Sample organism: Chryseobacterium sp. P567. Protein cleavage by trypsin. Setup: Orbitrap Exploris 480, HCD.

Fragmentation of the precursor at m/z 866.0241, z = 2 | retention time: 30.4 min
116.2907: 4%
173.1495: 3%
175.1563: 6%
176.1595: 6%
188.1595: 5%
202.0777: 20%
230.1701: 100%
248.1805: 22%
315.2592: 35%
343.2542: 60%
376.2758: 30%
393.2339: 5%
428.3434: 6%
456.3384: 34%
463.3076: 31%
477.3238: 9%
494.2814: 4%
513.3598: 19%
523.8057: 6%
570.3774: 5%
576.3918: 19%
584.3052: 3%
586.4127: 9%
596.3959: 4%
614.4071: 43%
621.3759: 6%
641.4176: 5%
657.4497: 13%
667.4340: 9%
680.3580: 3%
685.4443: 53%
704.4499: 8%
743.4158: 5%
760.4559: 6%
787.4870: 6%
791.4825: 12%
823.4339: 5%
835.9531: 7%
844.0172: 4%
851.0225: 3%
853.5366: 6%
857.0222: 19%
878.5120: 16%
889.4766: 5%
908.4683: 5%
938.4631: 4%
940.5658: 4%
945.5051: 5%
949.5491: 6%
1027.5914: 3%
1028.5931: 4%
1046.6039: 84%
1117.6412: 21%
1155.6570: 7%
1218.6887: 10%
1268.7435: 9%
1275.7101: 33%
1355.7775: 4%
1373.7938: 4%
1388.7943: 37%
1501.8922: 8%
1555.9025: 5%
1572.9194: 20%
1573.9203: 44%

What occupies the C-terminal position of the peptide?
It is lysine (K).

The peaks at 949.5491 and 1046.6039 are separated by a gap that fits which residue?
Gap: 97.0548 | Match: proline (P) | Residue mass: 97.0528

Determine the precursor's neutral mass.
Subtract 1.00728 from the m/z and multiply the result by 2: 1730.034 Da.

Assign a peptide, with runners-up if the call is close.
* [TMT6plex]-ILGTAPASSQLSK[TMT6plex] 99%

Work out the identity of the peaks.
y1 = 376.2758; y2 = 463.3076; y3 = 576.3918; y4 = 704.4499; y5 = 791.4825; y6 = 878.5120; y7 = 949.5491; y8 = 1046.6039; y8(2+) = 523.8057; y9 = 1117.6412; y10 = 1218.6887; y11 = 1275.7101; y12 = 1388.7943; b1 = 343.2542; b2 = 456.3384; b3 = 513.3598; b4 = 614.4071; b5 = 685.4443; b7 = 853.5366; b8 = 940.5658; b9 = 1027.5914; b10 = 1155.6570; b11 = 1268.7435; b12 = 1355.7775; y8-18 = 1028.5931; b4-18 = 596.3959; b5-18 = 667.4340; a1 = 315.2592; a2 = 428.3434; a4 = 586.4127; a5 = 657.4497; prec-18(2+) = 857.0222; int PASSQL = 584.3052; intact tag = 230.1701

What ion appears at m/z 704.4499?
The peak at m/z 704.4499 comes from y4, that is, the last 4 residues (QLSK), charge 1+.